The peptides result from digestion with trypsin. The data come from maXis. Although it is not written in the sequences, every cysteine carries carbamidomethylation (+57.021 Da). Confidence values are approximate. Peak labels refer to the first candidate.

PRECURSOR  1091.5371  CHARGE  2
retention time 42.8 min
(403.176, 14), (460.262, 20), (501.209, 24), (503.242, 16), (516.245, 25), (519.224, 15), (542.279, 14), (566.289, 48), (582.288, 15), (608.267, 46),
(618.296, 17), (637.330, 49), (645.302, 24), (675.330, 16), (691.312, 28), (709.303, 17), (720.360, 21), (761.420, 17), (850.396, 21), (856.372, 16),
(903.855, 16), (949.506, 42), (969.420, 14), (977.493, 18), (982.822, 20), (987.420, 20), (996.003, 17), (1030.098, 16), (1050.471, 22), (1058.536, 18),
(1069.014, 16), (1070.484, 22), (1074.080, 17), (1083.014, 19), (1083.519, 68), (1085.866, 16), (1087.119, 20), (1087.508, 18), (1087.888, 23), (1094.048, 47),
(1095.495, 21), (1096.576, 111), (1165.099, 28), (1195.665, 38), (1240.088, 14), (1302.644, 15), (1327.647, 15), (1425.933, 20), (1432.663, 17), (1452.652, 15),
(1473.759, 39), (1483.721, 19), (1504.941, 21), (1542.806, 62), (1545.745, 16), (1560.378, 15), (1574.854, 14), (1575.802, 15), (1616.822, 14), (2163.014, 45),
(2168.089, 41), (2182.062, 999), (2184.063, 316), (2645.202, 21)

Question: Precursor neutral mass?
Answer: By the relation M = (m/z − 1.00728) × 2, M is 2181.060 Da.

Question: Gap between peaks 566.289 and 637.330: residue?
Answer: The residue matching the gap of 71.041 is alanine (A), residue mass 71.037.

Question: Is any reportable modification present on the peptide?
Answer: Negative.

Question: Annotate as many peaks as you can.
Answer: 566.29 = y4, 637.33 = y5, 949.51 = y8, 1096.58 = y9, 1195.67 = y10, 1473.76 = y12, 608.27 = b6, 709.30 = b7, 856.37 = b8, 987.42 = b9, 1432.66 = b13, 1545.75 = b14, 519.22 = b5-18, 691.31 = b7-18, 969.42 = b9-18, 1083.01 = p-17(2+), 2182.06 = p

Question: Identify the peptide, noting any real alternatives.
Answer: {"YGSTQATFMVFQALAQYQK": "secure"}

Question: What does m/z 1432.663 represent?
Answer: Ion b13 is the peak at m/z 1432.663: the first 13 residues (YGSTQATFMVFQA), charge 1+.

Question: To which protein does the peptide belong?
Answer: Complement C3 (C3, P01024), residues 1266 to 1284 (shared; other genes: 1).